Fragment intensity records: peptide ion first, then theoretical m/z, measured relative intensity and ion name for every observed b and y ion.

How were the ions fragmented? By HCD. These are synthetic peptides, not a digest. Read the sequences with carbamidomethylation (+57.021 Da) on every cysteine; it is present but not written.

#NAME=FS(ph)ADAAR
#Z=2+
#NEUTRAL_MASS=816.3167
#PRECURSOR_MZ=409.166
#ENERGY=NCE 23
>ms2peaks
175.119/100 <y1>
246.156/100 <y2>
315.074/360 <b2>
317.193/460 <y3>
432.220/729 <y4>
501.138/30 <b4>
503.257/999 <y5>
670.256/589 <y6>

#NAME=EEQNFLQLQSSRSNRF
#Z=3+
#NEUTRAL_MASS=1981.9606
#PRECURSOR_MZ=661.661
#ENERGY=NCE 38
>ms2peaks
166.086/819 <y1>
259.092/100 <b2>
322.187/50 <y2>
427.217/100 <y7^2>
436.230/60 <y3>
491.247/170 <y8^2>
523.262/240 <y4>
547.789/350 <y9^2>
611.818/649 <y10^2>
668.360/999 <y11^2>
741.894/480 <y12^2>
798.916/370 <y13^2>
862.945/290 <y14^2>

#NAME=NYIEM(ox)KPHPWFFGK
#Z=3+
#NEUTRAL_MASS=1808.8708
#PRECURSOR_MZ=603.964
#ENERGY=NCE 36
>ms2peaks
147.113/250 <y1>
204.134/470 <y2>
278.114/330 <b2>
351.203/480 <y3>
391.198/280 <b3>
459.735/50 <y7^2>
498.271/300 <y4>
508.261/60 <y8^2>
572.309/60 <y9^2>
645.826/120 <y10^2>
684.350/170 <y5>
710.348/140 <y11^2>
766.890/110 <y12^2>
781.403/999 <y6>
848.421/50 <y13^2>
918.462/100 <y7>
1015.515/649 <y8>
1143.610/80 <y9>

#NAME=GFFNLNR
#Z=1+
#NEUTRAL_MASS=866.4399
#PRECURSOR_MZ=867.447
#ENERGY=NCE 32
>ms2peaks
175.119/999 <y1>
205.097/160 <b2>
289.162/100 <y2>
352.166/270 <b3>
402.246/130 <y3>
466.208/260 <b4>
516.289/80 <y4>
579.293/220 <b5>
663.357/80 <y5>

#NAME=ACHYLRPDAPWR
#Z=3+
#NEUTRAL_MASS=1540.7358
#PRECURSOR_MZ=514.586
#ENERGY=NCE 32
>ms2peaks
175.119/150 <y1>
229.629/10 <y3^2>
232.075/110 <b2>
369.134/100 <b3>
371.188/20 <y6^2>
401.195/50 <b6^2>
449.238/70 <y7^2>
458.251/80 <y3>
505.780/260 <y8^2>
507.235/60 <b8^2>
529.288/350 <y4>
532.197/30 <b4>
542.753/30 <b9^2>
587.312/769 <y9^2>
591.280/10 <b10^2>
644.315/20 <y5>
655.841/999 <y10^2>
735.857/90 <y11^2>
741.368/120 <y6>

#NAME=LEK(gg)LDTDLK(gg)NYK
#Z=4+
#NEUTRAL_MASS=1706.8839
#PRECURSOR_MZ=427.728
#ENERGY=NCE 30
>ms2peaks
147.113/619 <y1>
243.134/769 <b2>
310.176/410 <y2>
357.195/130 <b5^2>
390.224/260 <y5^2>
424.219/999 <y3>
447.738/110 <y6^2>
485.272/390 <b3>
489.260/140 <y10^3>
498.261/240 <y7^2>
555.775/90 <y8^2>
666.357/859 <y4>
779.441/360 <y5>
894.468/330 <y6>
995.516/80 <y7>
1110.543/80 <y8>